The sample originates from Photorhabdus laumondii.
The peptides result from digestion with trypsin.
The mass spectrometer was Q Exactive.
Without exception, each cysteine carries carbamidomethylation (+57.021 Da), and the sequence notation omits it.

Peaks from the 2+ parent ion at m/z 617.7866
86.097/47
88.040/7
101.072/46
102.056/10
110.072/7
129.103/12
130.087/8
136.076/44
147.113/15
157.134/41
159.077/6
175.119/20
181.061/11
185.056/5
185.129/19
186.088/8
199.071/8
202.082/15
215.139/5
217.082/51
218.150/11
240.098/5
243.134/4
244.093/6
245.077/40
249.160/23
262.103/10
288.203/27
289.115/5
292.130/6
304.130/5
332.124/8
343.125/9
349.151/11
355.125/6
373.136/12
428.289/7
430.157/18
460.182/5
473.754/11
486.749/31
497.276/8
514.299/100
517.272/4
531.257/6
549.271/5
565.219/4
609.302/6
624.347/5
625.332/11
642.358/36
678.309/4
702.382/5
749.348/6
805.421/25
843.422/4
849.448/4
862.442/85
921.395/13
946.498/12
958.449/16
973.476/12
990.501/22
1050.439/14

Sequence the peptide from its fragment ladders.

The precursor appears at m/z 617.7866 with charge 2+; its neutral mass is 1233.559 Da.

y series | from C-terminus | start H2O + H+ (19.018):
y1 175.119: +156.101 = R
y2 288.203: +113.084 = L/I
y4 514.299: +226.096 = a mass that would fit E + P
y5 642.358: +128.059 = Q
y6 805.421: +163.063 = Y
y7 862.442: +57.021 = G
y8 990.501: +128.059 = Q
From the last y ion to the intact peptide (MH+): 244.06 = a mass that would fit D + E

Start at 1.007 (a proton) and follow the b series from the N-terminus:
b2 245.077: +244.070 = a mass that would fit D + E, or M(+15.99) + P
b3 373.136: +128.059 = Q
b4 430.157: +57.021 = G

Together the steps give <244.070>QGYQ<226.096>LR, with each open stretch written as its mass. L = Leu or Ile.

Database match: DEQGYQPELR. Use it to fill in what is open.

244.070 = DE (calculated 244.070)
226.096 = PE (calculated 226.095)
The peptide's calculated mass is 1233.563 Da.

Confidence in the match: high
Fragment annotation: 175.119 [y1], 288.203 [y2], 514.299 [y4], 642.358 [y5], 805.421 [y6], 862.442 [y7], 990.501 [y8], 245.077 [b2], 373.136 [b3], 430.157 [b4], 497.276 [y4-NH3], 624.347 [y5-H2O], 625.332 [y5-NH3], 973.476 [y8-NH3], 486.749 [y8-H2O 2+], 355.125 [b3-H2O], 88.040 [a1], 217.082 [a2], 186.088 [internal QG], 215.139 [internal EL-CO], 243.134 [internal EL], 292.130 [internal YQ], 349.151 [internal QGY], 86.097 [Imm-L/I], 101.072 [Imm-Q], 102.056 [Imm-E], 136.076 [Imm-Y]
Probable co-eluting peptide: SNSPFQQEVAK, charge 2, m/z 617.81; its peaks: 147.113 [y1], 202.082 [b2], 218.150 [y2], 289.115 [b3], 702.382 [y6], 849.448 [y7], 946.498 [y8]